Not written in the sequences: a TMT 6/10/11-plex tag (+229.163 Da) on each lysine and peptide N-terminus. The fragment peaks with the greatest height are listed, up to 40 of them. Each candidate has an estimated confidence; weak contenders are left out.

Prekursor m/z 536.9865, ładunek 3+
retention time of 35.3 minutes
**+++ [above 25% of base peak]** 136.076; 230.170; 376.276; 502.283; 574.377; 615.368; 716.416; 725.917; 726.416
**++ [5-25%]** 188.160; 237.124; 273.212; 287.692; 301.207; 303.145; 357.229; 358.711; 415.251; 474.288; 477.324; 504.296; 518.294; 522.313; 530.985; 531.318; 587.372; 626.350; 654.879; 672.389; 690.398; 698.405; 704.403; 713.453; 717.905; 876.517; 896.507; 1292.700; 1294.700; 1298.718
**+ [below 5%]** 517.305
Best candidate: ANSLTYRPTK [almost certain, 99%]
PTMs: only the fixed ones | Theoretical neutral mass: 1607.9401 Da | Precursor error: -1.5 ppm | Matched intensity: 63% | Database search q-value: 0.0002 | Protein: BcDNA.GH08860 (Tps1, Q9Y119) | Protein positions: 779-788 | Protein's organism: Drosophila melanogaster | Precursor neutral mass: 1607.938 Da | Residues whose order the peaks leave open: Y6-R7
Fragment annotation:
| m/z | ion |
|---|---|
| 136.08 | immonium Y |
| 230.17 | cleaved tag |
| 273.21 | a1+ |
| 287.69 | y3++ |
| 301.21 | b1+ |
| 357.23 | y4-NH3++ |
| 376.28 | y1+ |
| 415.25 | b2+ |
| 474.29 | a3+ |
| 477.32 | y2+ |
| 502.28 | b3+ |
| 518.29 | b7++ |
| 530.99 | parent-H2O+++ |
| 531.32 | parent-NH3+++ |
| 574.38 | y3+ |
| 587.37 | a4+ |
| 615.37 | b4+ |
| 654.88 | y9++ |
| 698.41 | b5-H2O+ |
| 713.45 | y4-NH3+ |
| 716.42 | b5+ |
| 876.52 | y5-NH3+ |

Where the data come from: Origin (species): Drosophila melanogaster. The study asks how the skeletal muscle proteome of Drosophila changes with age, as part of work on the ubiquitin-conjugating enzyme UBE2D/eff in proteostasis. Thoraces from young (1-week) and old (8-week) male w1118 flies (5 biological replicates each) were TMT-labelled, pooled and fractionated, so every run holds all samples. Sample conditions: run type: fraction series; strain: w1118; material: thorax (skeletal muscle), male; mixed conditions: age 1 week and 8 weeks; fraction: 1. The sample was digested using trypsin. The spectra come from Orbitrap Fusion, and fragmentation was by HCD.